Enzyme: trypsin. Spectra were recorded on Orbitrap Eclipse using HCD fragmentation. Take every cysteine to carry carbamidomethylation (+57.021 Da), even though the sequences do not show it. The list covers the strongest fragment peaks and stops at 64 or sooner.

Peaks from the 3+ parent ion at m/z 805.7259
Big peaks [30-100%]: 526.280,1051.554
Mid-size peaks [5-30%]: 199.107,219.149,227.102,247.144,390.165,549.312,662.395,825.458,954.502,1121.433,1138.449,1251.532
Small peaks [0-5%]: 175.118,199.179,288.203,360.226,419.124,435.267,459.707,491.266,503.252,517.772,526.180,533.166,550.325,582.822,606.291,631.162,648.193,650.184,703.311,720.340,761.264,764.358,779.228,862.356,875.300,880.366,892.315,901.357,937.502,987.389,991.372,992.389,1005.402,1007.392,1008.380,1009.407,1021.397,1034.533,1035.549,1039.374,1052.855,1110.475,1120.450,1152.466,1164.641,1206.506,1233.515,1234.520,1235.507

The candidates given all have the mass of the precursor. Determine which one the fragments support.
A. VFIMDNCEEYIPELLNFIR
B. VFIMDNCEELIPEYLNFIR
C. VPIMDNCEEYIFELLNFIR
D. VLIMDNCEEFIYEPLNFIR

Choice B (VFIMDNCEELIPEYLNFIR). Matched ions (b and y): 13 for A, 20 for B, 5 for C and 10 for D.

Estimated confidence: confident
What each peak is:
- y8, 1051.554
- y8(2+), 526.280
- y6, 825.458
- b9, 1138.449
- PE internal, 227.102
- y7, 954.502
- b2, 247.144
- PE-CO internal, 199.107
- y4, 549.312
- y5, 662.395
- b10, 1251.532
- a2, 219.149
- b9-NH3, 1121.433
- PEY internal, 390.165
- b3, 360.226
- y1, 175.118
- b8, 1009.407
- y9, 1164.641
- y8-NH3, 1034.533
- b6, 720.340
- b7, 880.366
- b6-NH3, 703.311
- NCEE internal, 533.166
- b8-NH3, 992.389
- PEYLNF internal, 764.358
- CEE internal, 419.124
- y3, 435.267
- IPEY internal, 503.252
- y2, 288.203
- b5, 606.291
- b10-H2O isotope, 1234.520
- b4, 491.266
- y8-NH3(2+), 517.772
- y9(2+), 582.822
- b7-H2O, 862.356
- b10-H2O, 1233.515